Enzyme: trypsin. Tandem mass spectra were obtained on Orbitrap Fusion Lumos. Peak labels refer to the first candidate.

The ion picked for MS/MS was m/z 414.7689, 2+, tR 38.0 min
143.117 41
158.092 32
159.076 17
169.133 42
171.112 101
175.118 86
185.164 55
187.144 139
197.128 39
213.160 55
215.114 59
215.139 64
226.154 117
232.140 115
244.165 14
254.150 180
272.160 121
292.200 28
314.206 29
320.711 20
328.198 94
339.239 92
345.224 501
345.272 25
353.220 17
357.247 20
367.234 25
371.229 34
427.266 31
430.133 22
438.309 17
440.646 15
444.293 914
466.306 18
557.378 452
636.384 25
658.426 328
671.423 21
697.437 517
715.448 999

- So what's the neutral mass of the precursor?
  A neutral mass of 827.523 Da follows from (m/z − 1.00728) × 2.

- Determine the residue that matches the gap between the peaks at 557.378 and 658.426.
  Gap 101.048: threonine (T), residue mass 101.048.

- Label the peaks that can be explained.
  y1: 175.12
y2: 232.14
y3: 345.22
y4: 444.29
y5: 557.38
y6: 658.43
y7: 715.45
b2: 171.11
b3: 272.16
y1-NH3: 158.09
y2-NH3: 215.11
y3-NH3: 328.20
y4-NH3: 427.27
y6-H2O++: 320.71
y7-H2O: 697.44
b3-H2O: 254.15
b4-H2O: 367.23
b5-H2O: 466.31
a2: 143.12
a3: 244.17
internal-GT: 159.08
internal-LV-CO: 185.16
internal-TL-CO: 187.14
internal-TL-H2O: 197.13
internal-LV: 213.16
internal-TL: 215.14
internal-TLV: 314.21
internal-GTLV: 371.23

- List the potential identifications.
    LGTLVLGR [0.99]

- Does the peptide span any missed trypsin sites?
  No site was missed.

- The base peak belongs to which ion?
  The identity of the m/z 715.448 peak is y7: the last 7 residues (GTLVLGR), charge 1+.

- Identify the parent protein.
  Global transcriptional regulator CodY (codY, P63843), residues 123 to 130.

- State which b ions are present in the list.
  b2 and b3.